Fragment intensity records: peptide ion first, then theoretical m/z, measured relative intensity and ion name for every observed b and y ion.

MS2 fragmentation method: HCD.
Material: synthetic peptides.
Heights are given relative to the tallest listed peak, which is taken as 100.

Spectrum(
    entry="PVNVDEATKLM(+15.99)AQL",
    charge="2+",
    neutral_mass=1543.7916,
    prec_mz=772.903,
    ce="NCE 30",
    data={311.171: (100, "b3"), 197.128: (70, "b2"), 410.240: (28, "b4"), 525.267: (23, "b5"), 1135.566: (22, "y10"), 1348.678: (15, "y12"), 1020.539: (12, "y9"), 891.497: (11, "y8"), 820.460: (10, "y7"), 1285.646: (10, "b12"), 1234.635: (10, "y11"), 725.346: (9, "b7"), 260.160: (9, "y2"), 719.412: (8, "y6"), 591.317: (7, "y5"), 654.309: (6, "b6"), 331.198: (6, "y3"), 478.233: (6, "y4"), 826.394: (5, "b8"), 707.356: (5, "b13^2")}
)

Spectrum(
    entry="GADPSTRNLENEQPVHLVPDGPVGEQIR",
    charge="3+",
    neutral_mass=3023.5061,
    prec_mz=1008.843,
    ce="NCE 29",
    data={1067.548: (100, "y10"), 979.490: (47, "b18^2"), 855.468: (45, "y8"), 873.414: (44, "b16^2"), 929.956: (34, "b17^2"), 1166.616: (21, "y11"), 1085.530: (14, "b20^2"), 1279.700: (13, "y12"), 1412.640: (10, "b13"), 970.495: (10, "y9"), 1284.582: (7, "b12"), 1608.761: (7, "b15"), 175.119: (6, "y1"), 804.884: (6, "b15^2"), 708.883: (5, "y13^2"), 806.944: (5, "y15^2")}
)

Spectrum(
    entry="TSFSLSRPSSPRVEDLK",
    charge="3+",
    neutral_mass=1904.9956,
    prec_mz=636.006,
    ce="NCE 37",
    data={823.910: (100, "b15^2"), 260.197: (52, "y2"), 859.465: (38, "y15^2"), 147.113: (37, "y1"), 785.931: (36, "y14^2"), 902.981: (19, "y16^2"), 189.087: (19, "b2"), 766.397: (11, "b14^2"), 1127.605: (10, "y10"), 742.415: (9, "y13^2"), 685.873: (7, "y12^2"), 652.341: (6, "b12^2"), 779.405: (6, "b7"), 564.306: (3, "y10^2"), 880.452: (2, "b16^2"), 423.187: (2, "b4"), 856.489: (2, "y7"), 375.224: (2, "y3"), 336.155: (2, "b3"), 701.875: (2, "b13^2"), 504.266: (2, "y4"), 1050.521: (1, "b10"), 642.357: (1, "y11^2"), 603.335: (1, "y5"), 1030.553: (1, "y9")}
)

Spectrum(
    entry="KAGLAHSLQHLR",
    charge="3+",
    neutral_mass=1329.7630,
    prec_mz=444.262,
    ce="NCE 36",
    data={753.437: (100, "y6"), 175.119: (94, "y1"), 666.405: (45, "y5"), 553.320: (34, "y4"), 445.751: (28, "y7^2"), 425.262: (26, "y3"), 890.495: (25, "y7"), 961.533: (17, "y8"), 288.203: (15, "y2"), 441.282: (14, "b5"), 481.270: (13, "y8^2"), 601.841: (13, "y11^2"), 200.139: (6, "b2"), 333.190: (5, "b7^2"), 377.222: (5, "y6^2"), 289.674: (4, "b6^2")}
)

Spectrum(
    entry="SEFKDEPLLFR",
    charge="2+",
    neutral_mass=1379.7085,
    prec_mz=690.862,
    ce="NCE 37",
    data={645.408: (100, "y5"), 889.478: (85, "y7"), 774.451: (57, "y6"), 217.082: (47, "b2"), 175.119: (28, "y1"), 1017.573: (23, "y8"), 1164.641: (13, "y9"), 509.290: (13, "y8^2"), 322.187: (11, "y2"), 435.271: (9, "y3"), 607.272: (7, "b5"), 548.355: (5, "y4"), 736.315: (3, "b6"), 582.824: (3, "y9^2"), 364.150: (3, "b3"), 492.245: (2, "b4"), 946.452: (1, "b8"), 417.187: (1, "b7^2"), 833.368: (1, "b7"), 1059.536: (1, "b9")}
)

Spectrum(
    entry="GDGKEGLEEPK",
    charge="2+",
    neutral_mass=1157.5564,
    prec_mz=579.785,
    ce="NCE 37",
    data={244.166: (100, "y2"), 801.399: (26, "y7"), 672.356: (21, "y6"), 147.113: (18, "y1"), 487.215: (9, "b5"), 493.761: (8, "y9^2"), 173.056: (6, "b2"), 915.405: (6, "b9"), 502.251: (5, "y4"), 544.236: (4, "b6"), 657.320: (4, "b7"), 465.251: (4, "y8^2"), 786.363: (3, "b8"), 986.515: (3, "y9"), 615.335: (3, "y5"), 373.208: (2, "y3"), 551.275: (2, "y10^2"), 230.077: (2, "b3"), 358.172: (1, "b4")}
)

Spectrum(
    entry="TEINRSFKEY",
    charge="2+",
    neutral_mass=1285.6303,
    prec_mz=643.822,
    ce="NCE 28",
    data={553.285: (100, "b9^2"), 976.521: (42, "b8"), 848.426: (28, "b7"), 231.098: (27, "b2"), 1056.547: (19, "y8"), 528.777: (15, "y8^2"), 488.764: (12, "b8^2"), 943.463: (11, "y7"), 439.219: (8, "y3"), 182.081: (7, "y1"), 311.124: (6, "y2"), 701.358: (6, "b6"), 593.299: (5, "y9^2"), 614.326: (5, "b5"), 1105.564: (4, "b9"), 829.420: (3, "y6"), 344.182: (2, "b3"), 673.319: (2, "y5"), 472.235: (2, "y7^2"), 586.287: (1, "y4"), 1185.590: (1, "y9")}
)

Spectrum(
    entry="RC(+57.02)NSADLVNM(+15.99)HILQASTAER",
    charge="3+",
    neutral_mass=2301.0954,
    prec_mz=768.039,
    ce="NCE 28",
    data={762.374: (100, "y7"), 875.458: (99, "y8"), 657.788: (54, "b11^2"), 714.330: (51, "b12^2"), 988.542: (36, "y9"), 704.278: (36, "b6"), 770.872: (28, "b13^2"), 563.304: (24, "y10^2"), 634.315: (23, "y6"), 799.920: (22, "y14^2"), 916.431: (22, "b8"), 817.362: (16, "b7"), 693.843: (16, "y12^2"), 1177.509: (16, "b10"), 589.251: (14, "b5"), 589.258: (14, "b10^2"), 175.119: (14, "y1"), 1030.474: (13, "b9"), 1125.601: (12, "y10"), 834.901: (12, "b14^2"), 636.822: (11, "y11^2"), 870.419: (10, "b15^2"), 458.719: (7, "b8^2"), 476.246: (7, "y4"), 1386.679: (5, "y12")}
)

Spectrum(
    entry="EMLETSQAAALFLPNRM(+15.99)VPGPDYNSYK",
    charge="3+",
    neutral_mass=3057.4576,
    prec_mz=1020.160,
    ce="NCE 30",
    data={1040.468: (100, "y9"), 261.090: (85, "b2"), 827.388: (81, "y14^2"), 1278.631: (74, "y23^2"), 1120.562: (59, "y20^2"), 674.314: (56, "y5"), 957.464: (47, "y16^2"), 1049.525: (46, "y18^2"), 1228.107: (45, "y22^2"), 1085.043: (42, "y19^2"), 374.174: (32, "b3"), 147.113: (29, "y1"), 503.217: (27, "b4"), 1399.695: (25, "y25^2"), 883.930: (25, "y15^2"), 1184.591: (15, "y21^2"), 511.251: (15, "y4"), 397.208: (12, "y3"), 310.176: (10, "y2")}
)

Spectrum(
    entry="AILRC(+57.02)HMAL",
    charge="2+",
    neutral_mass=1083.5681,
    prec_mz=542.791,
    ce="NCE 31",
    data={376.205: (100, "b6^2"), 751.403: (91, "b6"), 441.725: (86, "b7^2"), 477.244: (75, "b8^2"), 900.454: (22, "y7"), 203.139: (12, "y2"), 882.444: (10, "b7"), 185.128: (8, "b2"), 787.370: (8, "y6"), 614.344: (7, "b5"), 450.731: (6, "y7^2"), 334.180: (5, "y3"), 132.102: (4, "y1"), 454.314: (4, "b4"), 507.273: (2, "y8^2"), 471.238: (2, "y4"), 953.481: (2, "b8"), 631.269: (1, "y5"), 394.189: (1, "y6^2")}
)

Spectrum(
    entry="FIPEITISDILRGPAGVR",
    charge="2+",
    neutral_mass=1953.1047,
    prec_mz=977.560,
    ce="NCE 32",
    data={847.483: (100, "y16^2"), 469.798: (48, "y9^2"), 175.119: (43, "y1"), 938.589: (32, "y9"), 556.320: (26, "y6"), 734.436: (25, "y14^2"), 261.160: (10, "b2"), 677.894: (7, "y13^2"), 1140.648: (5, "y11"), 1016.530: (4, "b9"), 1053.616: (4, "y10"), 527.312: (4, "y10^2"), 499.299: (4, "y5"), 1354.780: (4, "y13"), 487.255: (4, "b4"), 1398.799: (4, "b12"), 358.213: (3, "b3"), 331.209: (2, "y3")}
)

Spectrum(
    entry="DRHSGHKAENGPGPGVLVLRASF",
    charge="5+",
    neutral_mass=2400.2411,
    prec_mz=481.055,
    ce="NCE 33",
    data={593.341: (100, "y5"), 692.409: (75, "y6"), 672.314: (54, "b13^2"), 749.351: (54, "b15^2"), 166.086: (53, "y1"), 499.903: (35, "b15^3"), 448.545: (30, "b13^3"), 480.257: (24, "y4"), 805.493: (20, "y7"), 595.276: (16, "b11^2"), 798.885: (15, "b16^2"), 480.896: (11, "b14^3"), 690.307: (8, "b6"), 532.926: (7, "b16^3"), 346.708: (6, "y6^2"), 272.135: (5, "b2"), 566.766: (5, "b10^2"), 429.538: (5, "b12^3"), 253.118: (5, "y2"), 409.194: (4, "b3"), 345.657: (4, "b6^2"), 643.803: (4, "b12^2"), 409.704: (4, "b7^2"), 553.248: (3, "b5"), 403.250: (3, "y7^2"), 496.226: (3, "b4"), 445.223: (3, "b8^2"), 509.744: (3, "b9^2"), 397.187: (2, "b11^3"), 855.427: (2, "b17^2"), 324.155: (2, "y3"), 205.101: (1, "b3^2"), 818.402: (1, "b7"), 1018.481: (1, "b9"), 248.617: (1, "b4^2"), 961.583: (1, "y9"), 570.620: (1, "b17^3"), 297.174: (1, "y5^2"), 297.151: (1, "b8^3"), 277.128: (1, "b5^2")}
)

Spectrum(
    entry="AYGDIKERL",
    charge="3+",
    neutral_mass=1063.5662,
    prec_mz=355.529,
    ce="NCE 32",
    data={545.341: (100, "y4"), 417.246: (43, "y3"), 658.425: (26, "y5"), 830.473: (24, "y7"), 329.716: (20, "y5^2"), 415.740: (20, "y7^2"), 273.174: (17, "y4^2"), 288.203: (12, "y2"), 773.452: (10, "y6"), 387.229: (6, "y6^2"), 497.272: (4, "y8^2"), 235.108: (3, "b2"), 132.102: (2, "y1"), 292.129: (1, "b3")}
)

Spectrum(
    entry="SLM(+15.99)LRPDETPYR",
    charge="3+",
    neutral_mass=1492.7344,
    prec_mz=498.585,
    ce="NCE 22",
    data={647.316: (100, "y10^2"), 573.799: (25, "y9^2"), 201.123: (14, "b2"), 309.176: (5, "b5^2"), 517.257: (5, "y8^2"), 435.235: (5, "y3"), 439.206: (4, "y7^2"), 877.405: (3, "y7"), 348.159: (3, "b3"), 617.344: (2, "b5"), 703.858: (2, "y11^2"), 536.283: (2, "y4"), 530.261: (2, "b9^2"), 218.121: (1, "y3^2"), 665.325: (1, "y5"), 461.243: (1, "b4"), 415.215: (1, "b7^2"), 479.737: (1, "b8^2"), 958.466: (1, "b8"), 268.645: (1, "y4^2"), 175.119: (1, "y1")}
)